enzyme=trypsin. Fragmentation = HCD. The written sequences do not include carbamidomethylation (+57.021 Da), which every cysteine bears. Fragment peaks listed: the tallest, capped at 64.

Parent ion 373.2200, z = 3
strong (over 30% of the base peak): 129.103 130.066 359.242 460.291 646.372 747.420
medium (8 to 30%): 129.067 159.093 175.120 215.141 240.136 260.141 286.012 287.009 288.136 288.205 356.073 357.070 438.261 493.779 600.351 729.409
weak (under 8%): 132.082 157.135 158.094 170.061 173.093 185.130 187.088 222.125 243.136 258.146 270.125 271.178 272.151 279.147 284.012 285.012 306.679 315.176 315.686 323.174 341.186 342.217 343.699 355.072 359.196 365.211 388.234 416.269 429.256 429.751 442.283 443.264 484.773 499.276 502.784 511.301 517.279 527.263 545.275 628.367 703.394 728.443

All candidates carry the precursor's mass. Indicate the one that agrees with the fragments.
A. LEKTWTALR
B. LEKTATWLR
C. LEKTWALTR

Option A.

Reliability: 0.99
Assigned peaks: 175.120 y1; 288.205 y2; 359.242 y3; 460.291 y4; 646.372 y5; 747.420 y6; 438.261 y7++; 502.784 y8++; 243.136 b2; 158.094 y1-NH3; 271.178 y2-NH3; 342.217 y3-NH3; 442.283 y4-H2O; 443.264 y4-NH3; 628.367 y5-H2O; 315.176 y5-NH3++; 729.409 y6-H2O; 365.211 y6-H2O++; 429.256 y7-H2O++; 429.751 y7-NH3++; 493.779 y8-H2O++; 215.141 a2; 157.135 int. AL-CO; 173.093 int. TA; 185.130 int. AL; 240.136 int. EK-H2O; 258.146 int. EK; 260.141 int. TW-CO; 270.125 int. TW-H2O; 288.136 int. TW; 341.186 int. EKT-H2O; 359.196 int. EKT; 517.279 int. KTWT; 545.275 int. EKTW; 159.093 imm(W)